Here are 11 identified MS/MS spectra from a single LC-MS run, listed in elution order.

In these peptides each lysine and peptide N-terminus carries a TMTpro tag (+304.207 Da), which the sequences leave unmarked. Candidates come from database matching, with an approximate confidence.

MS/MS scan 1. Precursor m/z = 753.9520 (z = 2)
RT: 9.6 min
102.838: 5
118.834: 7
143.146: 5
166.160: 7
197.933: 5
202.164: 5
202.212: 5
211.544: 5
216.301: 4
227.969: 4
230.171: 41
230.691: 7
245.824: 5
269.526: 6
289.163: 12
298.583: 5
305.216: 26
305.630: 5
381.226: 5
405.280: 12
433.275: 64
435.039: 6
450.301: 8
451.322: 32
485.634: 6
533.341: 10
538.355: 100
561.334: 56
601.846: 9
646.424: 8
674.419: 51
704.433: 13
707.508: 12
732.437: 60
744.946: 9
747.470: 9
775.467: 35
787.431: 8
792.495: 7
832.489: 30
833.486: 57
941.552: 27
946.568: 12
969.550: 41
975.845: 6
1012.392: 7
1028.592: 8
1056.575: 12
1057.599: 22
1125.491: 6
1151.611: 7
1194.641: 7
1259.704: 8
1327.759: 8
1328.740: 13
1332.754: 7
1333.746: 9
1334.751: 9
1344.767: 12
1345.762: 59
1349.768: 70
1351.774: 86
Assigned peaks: 305.216 (cleaved tag); 405.280 (a1); 433.275 (b1); 451.322 (y1); 533.341 (a2); 538.355 (y2); 561.334 (b2); 646.424 (a3); 674.419 (b3); 732.437 (y4); 744.946 (parent-H2O++); 747.470 (a4); 775.467 (b4); 832.489 (b5); 833.486 (y5); 941.552 (a6); 946.568 (y6); 969.550 (b6); 1028.592 (a7); 1056.575 (b7); 1057.599 (y7-NH3)
Leading candidate: QQLTGHSK (confident)

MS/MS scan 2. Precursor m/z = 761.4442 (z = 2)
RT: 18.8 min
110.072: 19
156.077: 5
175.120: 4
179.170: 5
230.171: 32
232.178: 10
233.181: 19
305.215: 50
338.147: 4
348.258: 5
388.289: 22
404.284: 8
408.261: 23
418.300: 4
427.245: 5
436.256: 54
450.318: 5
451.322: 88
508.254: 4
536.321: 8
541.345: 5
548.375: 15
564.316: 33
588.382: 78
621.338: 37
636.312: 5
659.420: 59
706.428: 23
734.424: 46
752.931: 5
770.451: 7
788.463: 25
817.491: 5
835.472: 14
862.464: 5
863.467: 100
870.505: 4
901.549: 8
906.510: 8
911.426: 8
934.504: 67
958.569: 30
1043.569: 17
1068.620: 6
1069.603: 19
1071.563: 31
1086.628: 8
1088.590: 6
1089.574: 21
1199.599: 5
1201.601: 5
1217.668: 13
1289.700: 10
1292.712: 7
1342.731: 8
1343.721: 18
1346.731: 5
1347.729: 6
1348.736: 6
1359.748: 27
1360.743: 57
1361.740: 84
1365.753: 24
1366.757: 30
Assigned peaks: 110.072 (Imm-H); 305.215 (cleaved tag); 338.147 (EAH internal); 408.261 (a1); 436.256 (b1); 451.322 (y1); 536.321 (a2); 564.316 (b2); 588.382 (y2); 621.338 (b3); 659.420 (y3); 706.428 (a4); 734.424 (b4); 752.931 (parent-NH3++); 770.451 (y4-H2O); 788.463 (y4); 835.472 (a5); 863.467 (b5); 901.549 (y5); 906.510 (a6); 934.504 (b6); 958.569 (y6); 1043.569 (a7); 1068.620 (y7-H2O); 1069.603 (y7-NH3); 1071.563 (b7); 1086.628 (y7)
Leading candidate: MQGLEAHK (confident)

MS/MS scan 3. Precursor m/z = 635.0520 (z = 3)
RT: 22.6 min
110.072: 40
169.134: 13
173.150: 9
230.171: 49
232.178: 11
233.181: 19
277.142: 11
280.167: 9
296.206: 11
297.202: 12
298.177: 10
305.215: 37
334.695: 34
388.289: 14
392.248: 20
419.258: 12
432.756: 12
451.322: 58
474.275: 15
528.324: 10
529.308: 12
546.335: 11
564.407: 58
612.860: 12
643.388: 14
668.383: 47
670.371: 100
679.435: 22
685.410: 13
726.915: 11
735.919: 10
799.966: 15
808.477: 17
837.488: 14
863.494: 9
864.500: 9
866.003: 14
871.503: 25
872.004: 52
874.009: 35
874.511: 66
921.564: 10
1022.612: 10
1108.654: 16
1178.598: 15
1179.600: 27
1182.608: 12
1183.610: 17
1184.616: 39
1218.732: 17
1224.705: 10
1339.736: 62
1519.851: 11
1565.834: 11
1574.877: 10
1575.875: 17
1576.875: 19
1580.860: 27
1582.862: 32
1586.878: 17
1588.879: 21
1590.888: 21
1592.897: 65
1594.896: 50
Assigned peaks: 110.072 (Imm-H); 280.167 (PVT-H2O internal); 298.177 (PVT internal); 305.215 (cleaved tag); 334.695 (b3-NH3++); 392.248 (b1); 432.756 (b5-NH3++); 451.322 (y1); 529.308 (b2); 564.407 (y2); 612.860 (b8++); 668.383 (b3-NH3); 670.371 (b9++); 679.435 (y3); 685.410 (b3); 726.915 (b10++); 808.477 (y4); 864.500 (b5-NH3); 921.564 (y5); 1022.612 (y6); 1218.732 (y8); 1224.705 (b8); 1339.736 (b9)
Leading candidate: SHRPVTLEDLK (confident)

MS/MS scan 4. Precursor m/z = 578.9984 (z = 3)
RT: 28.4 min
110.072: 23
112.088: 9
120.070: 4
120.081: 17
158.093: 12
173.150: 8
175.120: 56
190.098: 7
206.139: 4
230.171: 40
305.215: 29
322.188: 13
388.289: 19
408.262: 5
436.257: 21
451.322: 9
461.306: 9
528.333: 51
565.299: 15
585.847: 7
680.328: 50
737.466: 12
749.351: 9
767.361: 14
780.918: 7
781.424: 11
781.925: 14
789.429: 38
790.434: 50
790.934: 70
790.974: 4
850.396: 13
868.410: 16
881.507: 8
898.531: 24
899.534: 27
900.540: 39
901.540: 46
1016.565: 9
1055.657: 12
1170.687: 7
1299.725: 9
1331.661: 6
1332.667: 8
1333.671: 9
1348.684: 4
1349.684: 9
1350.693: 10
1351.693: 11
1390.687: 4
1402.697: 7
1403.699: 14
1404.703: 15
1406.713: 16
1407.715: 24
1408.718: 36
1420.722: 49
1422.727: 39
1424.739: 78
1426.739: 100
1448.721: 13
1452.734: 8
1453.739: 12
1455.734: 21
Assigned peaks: 112.088 (Imm-R-NH3); 120.081 (Imm-F); 158.093 (y1-NH3); 175.120 (y1); 305.215 (cleaved tag); 322.188 (y2); 408.262 (a1); 436.257 (b1); 528.333 (y6++); 565.299 (b2); 585.847 (y7++); 680.328 (b3); 737.466 (y3-NH3); 749.351 (b4-H2O); 767.361 (b4); 850.396 (b5-H2O); 868.410 (b5); 1055.657 (y6); 1170.687 (y7); 1299.725 (y8)
Leading candidate: MEDSTLKFR (confident)

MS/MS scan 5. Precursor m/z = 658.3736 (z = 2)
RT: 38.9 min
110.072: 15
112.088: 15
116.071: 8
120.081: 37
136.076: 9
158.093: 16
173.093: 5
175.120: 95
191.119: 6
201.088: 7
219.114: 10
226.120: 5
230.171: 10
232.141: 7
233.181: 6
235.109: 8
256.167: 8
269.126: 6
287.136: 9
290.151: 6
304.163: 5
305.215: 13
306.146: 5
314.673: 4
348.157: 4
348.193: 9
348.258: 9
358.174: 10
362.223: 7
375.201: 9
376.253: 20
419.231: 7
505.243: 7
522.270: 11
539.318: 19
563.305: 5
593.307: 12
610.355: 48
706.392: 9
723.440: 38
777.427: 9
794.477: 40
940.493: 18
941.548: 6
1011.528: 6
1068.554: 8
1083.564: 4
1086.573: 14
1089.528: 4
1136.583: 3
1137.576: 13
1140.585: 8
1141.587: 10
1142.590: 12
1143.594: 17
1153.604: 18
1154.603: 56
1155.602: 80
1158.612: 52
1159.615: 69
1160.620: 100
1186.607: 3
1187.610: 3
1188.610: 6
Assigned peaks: 112.088 (Imm-R-NH3); 120.081 (Imm-F); 136.076 (Imm-Y); 158.093 (y1-NH3); 175.120 (y1); 256.167 (ALA internal); 287.136 (y2-NH3); 290.151 (AFA internal); 304.163 (y2); 305.215 (cleaved tag); 348.157 (FAE internal); 348.193 (YAL internal); 348.258 (a1); 358.174 (y3-NH3); 375.201 (y3); 376.253 (b1); 419.231 (YALA internal); 505.243 (y4-NH3); 522.270 (y4); 539.318 (b2); 593.307 (y5); 610.355 (b3); 706.392 (y6); 723.440 (b4); 777.427 (y7); 794.477 (b5); 940.493 (y8); 941.548 (b6)
Leading candidate: AYALAFAER (confident)

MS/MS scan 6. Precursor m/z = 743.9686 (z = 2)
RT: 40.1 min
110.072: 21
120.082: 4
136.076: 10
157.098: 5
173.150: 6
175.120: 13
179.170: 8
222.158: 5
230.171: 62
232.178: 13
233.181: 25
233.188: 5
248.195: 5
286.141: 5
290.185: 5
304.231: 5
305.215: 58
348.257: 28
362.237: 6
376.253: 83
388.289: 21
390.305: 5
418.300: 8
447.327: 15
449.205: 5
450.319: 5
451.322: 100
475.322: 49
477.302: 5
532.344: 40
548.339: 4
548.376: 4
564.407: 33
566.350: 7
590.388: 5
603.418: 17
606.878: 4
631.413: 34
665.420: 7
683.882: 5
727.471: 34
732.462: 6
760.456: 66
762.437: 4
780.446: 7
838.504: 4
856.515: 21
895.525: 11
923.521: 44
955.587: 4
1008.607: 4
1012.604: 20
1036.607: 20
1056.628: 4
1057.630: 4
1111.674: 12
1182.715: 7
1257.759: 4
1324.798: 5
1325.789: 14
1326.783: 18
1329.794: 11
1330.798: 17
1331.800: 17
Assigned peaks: 136.076 (Imm-Y); 157.098 (VG internal); 286.141 (GVE internal); 305.215 (cleaved tag); 348.257 (a1); 376.253 (b1); 447.327 (a2); 449.205 (GVEY internal); 451.322 (y1); 475.322 (b2); 532.344 (b3); 564.407 (y2); 603.418 (a4); 631.413 (b4); 727.471 (y3); 732.462 (a5); 760.456 (b5); 838.504 (y4-H2O); 856.515 (y4); 895.525 (a6); 923.521 (b6); 955.587 (y5); 1008.607 (a7); 1012.604 (y6); 1036.607 (b7); 1111.674 (y7)
Leading candidate: AVGVEYIK (fairly confident)

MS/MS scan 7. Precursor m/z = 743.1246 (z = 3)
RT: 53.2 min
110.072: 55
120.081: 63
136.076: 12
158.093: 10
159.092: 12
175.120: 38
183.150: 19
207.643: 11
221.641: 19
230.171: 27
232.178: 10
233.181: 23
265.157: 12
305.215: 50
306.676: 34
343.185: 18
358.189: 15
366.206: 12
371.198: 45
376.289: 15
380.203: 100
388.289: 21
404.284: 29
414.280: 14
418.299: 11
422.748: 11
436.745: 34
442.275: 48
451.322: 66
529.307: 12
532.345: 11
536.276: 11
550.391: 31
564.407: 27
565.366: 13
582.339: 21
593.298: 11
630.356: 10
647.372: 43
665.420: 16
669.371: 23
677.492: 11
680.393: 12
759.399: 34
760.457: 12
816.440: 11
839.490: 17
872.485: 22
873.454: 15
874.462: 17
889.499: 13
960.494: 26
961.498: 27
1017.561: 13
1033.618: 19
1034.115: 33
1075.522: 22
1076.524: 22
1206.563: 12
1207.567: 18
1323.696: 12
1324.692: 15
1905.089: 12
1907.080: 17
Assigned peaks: 305.215 (cleaved tag); 376.289 (a1); 404.284 (b1); 451.322 (y1); 532.345 (b2); 550.391 (y2); 647.372 (b3); 665.420 (y3); 760.457 (b4); 839.490 (b9++); 889.499 (b5); 1017.561 (b6)
Leading candidate: VQDIEQLKDVK (confident)

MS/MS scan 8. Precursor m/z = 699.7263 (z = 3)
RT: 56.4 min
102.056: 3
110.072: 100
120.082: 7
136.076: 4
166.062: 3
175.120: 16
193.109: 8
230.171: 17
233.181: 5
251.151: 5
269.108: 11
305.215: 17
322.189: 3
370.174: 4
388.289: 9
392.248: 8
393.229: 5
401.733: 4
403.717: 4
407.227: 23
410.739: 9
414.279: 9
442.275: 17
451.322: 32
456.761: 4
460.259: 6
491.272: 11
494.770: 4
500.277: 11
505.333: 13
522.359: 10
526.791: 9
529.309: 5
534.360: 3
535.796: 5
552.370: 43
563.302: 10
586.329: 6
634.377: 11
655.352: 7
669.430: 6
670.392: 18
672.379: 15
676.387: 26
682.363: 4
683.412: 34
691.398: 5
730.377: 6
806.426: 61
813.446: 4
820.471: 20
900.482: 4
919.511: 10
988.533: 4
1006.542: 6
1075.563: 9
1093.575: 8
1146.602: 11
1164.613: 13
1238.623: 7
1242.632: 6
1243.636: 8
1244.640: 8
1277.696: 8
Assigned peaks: 102.056 (Imm-E); 110.072 (Imm-H); 251.151 (IH internal); 269.108 (HM internal); 305.215 (cleaved tag); 322.189 (AIH internal); 392.248 (b1); 401.733 (y4-H2O++); 410.739 (y4++); 451.322 (y1); 505.333 (b2); 534.360 (y2-H2O); 552.370 (y2); 634.377 (b3); 683.412 (y3); 691.398 (b4); 806.426 (b5); 820.471 (y4); 919.511 (b6); 988.533 (b7-H2O); 1006.542 (b7); 1075.563 (b8-H2O); 1093.575 (b8); 1146.602 (b9-H2O); 1164.613 (b9); 1277.696 (b10)
Leading candidate: SIEGDLSSAIHMTK (confident)

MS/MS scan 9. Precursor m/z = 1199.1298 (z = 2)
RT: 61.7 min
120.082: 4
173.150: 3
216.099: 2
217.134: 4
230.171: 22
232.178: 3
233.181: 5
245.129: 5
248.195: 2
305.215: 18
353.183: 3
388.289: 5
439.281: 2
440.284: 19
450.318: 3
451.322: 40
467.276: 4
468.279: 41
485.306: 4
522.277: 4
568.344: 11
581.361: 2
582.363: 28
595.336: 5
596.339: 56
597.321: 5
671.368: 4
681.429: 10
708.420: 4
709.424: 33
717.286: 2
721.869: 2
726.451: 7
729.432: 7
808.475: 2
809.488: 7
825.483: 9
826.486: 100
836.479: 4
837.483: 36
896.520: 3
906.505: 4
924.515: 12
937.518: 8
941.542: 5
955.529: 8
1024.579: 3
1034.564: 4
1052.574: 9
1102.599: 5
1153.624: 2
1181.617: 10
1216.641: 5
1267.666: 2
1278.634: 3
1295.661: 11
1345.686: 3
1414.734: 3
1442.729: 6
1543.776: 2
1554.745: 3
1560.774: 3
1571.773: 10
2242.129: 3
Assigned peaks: 120.082 (Imm-F); 216.099 (QS internal); 217.134 (PF-CO internal); 245.129 (PF internal); 305.215 (cleaved tag); 440.284 (a1); 451.322 (y1); 468.279 (b1); 568.344 (a2); 582.363 (y2); 596.339 (b2); 681.429 (a3); 709.424 (b3); 729.432 (y3); 808.475 (y4-H2O); 809.488 (a4); 826.486 (y4); 837.483 (b4); 896.520 (a5); 906.505 (b5-H2O); 924.515 (b5); 937.518 (y5-H2O); 955.529 (y5); 1024.579 (a6); 1034.564 (b6-H2O); 1052.574 (b6); 1102.599 (y6); 1153.624 (a7); 1181.617 (b7); 1216.641 (y7); 1267.666 (a8); 1278.634 (b8-NH3); 1295.661 (b8); 1345.686 (y8); 1414.734 (a9); 1442.729 (b9); 1543.776 (a10); 1554.745 (b10-NH3); 1560.774 (y10); 1571.773 (b10)
Leading candidate: YQLQSQENFEPFMK (confident)

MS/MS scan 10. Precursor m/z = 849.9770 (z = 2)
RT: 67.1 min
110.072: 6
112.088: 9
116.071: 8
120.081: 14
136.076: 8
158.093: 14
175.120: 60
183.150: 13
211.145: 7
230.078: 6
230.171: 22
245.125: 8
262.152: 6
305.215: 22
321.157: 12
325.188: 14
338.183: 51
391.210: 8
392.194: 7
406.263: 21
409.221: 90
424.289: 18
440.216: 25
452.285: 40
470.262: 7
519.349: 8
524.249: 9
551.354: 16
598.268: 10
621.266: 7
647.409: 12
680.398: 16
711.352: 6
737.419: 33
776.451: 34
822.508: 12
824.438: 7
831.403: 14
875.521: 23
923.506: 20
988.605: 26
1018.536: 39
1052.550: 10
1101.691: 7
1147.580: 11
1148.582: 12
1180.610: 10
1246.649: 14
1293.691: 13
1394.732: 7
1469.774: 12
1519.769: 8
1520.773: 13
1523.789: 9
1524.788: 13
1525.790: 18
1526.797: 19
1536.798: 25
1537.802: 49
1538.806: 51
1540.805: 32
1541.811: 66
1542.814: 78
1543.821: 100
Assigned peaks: 112.088 (Imm-R-NH3); 136.076 (Imm-Y); 158.093 (y1-NH3); 175.120 (y1); 305.215 (cleaved tag); 321.157 (y2-NH3); 338.183 (y2); 406.263 (b1); 470.262 (LQEV internal); 519.349 (b2); 598.268 (y4); 647.409 (b3); 711.352 (y5); 776.451 (b4); 824.438 (y6); 875.521 (b5); 923.506 (y7); 988.605 (b6); 1052.550 (y8); 1101.691 (b7); 1180.610 (y9); 1293.691 (y10)
Leading candidate: TLQEVLIMEYR (confident)

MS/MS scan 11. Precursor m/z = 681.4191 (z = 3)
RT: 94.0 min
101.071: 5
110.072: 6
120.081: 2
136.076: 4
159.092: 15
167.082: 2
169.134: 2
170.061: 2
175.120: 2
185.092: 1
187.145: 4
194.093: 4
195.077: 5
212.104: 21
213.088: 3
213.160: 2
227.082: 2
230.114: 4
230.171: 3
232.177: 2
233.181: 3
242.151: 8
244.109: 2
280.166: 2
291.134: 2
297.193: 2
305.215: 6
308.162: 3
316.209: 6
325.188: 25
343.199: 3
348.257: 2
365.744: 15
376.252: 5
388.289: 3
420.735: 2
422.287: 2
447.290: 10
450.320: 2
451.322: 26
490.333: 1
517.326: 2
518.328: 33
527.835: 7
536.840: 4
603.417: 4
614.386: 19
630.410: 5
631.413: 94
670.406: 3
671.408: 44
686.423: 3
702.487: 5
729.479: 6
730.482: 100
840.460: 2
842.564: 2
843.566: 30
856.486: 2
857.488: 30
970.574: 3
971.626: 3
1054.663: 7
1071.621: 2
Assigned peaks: 101.071 (Imm-Q); 136.076 (Imm-Y); 159.092 (Imm-W); 212.104 (QT-H2O internal); 213.160 (LV internal); 230.114 (QT internal); 242.151 (LQ internal); 244.109 (WG internal); 305.215 (cleaved tag); 325.188 (LQT-H2O internal); 343.199 (LQT internal); 348.257 (a1); 376.252 (b1); 420.735 (y4-NH3++); 447.290 (b2); 451.322 (y1); 490.333 (a3); 518.328 (b3); 603.417 (a4); 614.386 (y2); 631.413 (b4); 671.408 (y3); 702.487 (a5); 730.482 (b5); 840.460 (y4-NH3); 843.566 (b6); 857.488 (y4); 970.574 (y5); 971.626 (b7); 1054.663 (b8-H2O); 1071.621 (y6)
Leading candidate: AAALVLQTIWGYK (confident)

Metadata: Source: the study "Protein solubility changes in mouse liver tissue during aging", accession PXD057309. This one is from Mus musculus. Sample conditions: run type: fraction series; material: liver; fraction: 48. Proteolysis: trypsin. These are HCD spectra acquired on Orbitrap Exploris 480.